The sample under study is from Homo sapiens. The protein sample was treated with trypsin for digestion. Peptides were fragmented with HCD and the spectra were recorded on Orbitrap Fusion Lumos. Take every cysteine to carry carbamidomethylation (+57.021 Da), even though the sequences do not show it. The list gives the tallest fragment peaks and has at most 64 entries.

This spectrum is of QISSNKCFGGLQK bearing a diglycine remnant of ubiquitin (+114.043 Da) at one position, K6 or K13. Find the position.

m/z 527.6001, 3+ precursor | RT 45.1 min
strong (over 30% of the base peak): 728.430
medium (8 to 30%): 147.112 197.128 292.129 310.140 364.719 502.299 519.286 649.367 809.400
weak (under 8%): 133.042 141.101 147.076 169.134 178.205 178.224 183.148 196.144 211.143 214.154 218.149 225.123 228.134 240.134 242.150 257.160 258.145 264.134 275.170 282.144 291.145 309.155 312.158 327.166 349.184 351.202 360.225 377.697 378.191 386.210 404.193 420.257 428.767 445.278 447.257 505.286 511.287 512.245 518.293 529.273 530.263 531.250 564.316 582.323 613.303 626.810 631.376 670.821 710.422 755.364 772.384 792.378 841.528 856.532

Localization to K6 is in line with y1 at 147.112, y6 at 649.367 and y7 at 809.400; localization to K13 is not. The site is K6, that is, QISSNK(+114.04)CFGGLQK.

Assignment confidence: very high, 99%
Ions assigned:
immonium C(cam)	133.042
y1	147.112
a2	214.154
b2-NH3	225.123
internal GGL	228.134
b2	242.150
y2-H2O	257.160
y2-NH3	258.145
y2	275.170
b3-NH3	312.158
b6-H2O++	377.697
b6-NH3++	378.191
y4	445.278
y5	502.299
b5-H2O	512.245
b5	530.263
b8-H2O++	531.250
y10++	626.810
y6	649.367
b6-NH3	755.364
y7-NH3	792.378
y7	809.400